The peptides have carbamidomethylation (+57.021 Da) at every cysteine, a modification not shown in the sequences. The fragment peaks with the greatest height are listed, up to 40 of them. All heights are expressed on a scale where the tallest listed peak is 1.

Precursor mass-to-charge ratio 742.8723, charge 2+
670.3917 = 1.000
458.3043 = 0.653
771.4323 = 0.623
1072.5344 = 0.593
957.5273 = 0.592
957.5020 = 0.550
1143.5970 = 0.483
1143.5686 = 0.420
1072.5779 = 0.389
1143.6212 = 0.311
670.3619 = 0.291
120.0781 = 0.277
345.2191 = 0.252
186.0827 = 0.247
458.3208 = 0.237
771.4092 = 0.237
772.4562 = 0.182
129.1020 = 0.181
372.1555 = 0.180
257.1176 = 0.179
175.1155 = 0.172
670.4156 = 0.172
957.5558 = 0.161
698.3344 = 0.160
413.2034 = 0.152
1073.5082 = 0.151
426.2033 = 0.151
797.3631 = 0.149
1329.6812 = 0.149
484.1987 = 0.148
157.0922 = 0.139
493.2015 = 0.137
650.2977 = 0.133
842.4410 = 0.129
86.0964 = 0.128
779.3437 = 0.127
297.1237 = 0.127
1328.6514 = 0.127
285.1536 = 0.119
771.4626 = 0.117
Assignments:
175.1155  y1 +R
345.2191  y3 +GL
458.3043  y4 +L
670.3917  y6 +PD
771.4323  y7 +T
957.5020  y8 +W
1072.5344  y9 +D
1143.5686  y10 +A
1328.6514  y12 +GQ
797.3631  b8-H2O
129.1020  a2
285.1536  int(VGQ)
86.0964  immonium L/I
Shortlist:
  GVGQADWTPDLGLR [99%]
Modifications: none | Theoretical neutral mass: 1483.7419 Da | Precursor mass error: -8.0 ppm | Share of listed intensity explained: 46% | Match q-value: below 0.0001 | Protein match: 182 kDa tankyrase-1-binding protein (TNKS1BP1, Q9C0C2) | Residues: 1275-1288 | Protein's organism: Homo sapiens | Residues whose order the peaks leave open: G1-V2, G3-Q4, P9-D10, G12-L13

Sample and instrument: Organism of origin: Homo sapiens. Proteins were cut into peptides with trypsin. Measurements were performed with TripleTOF 5600 as the instrument.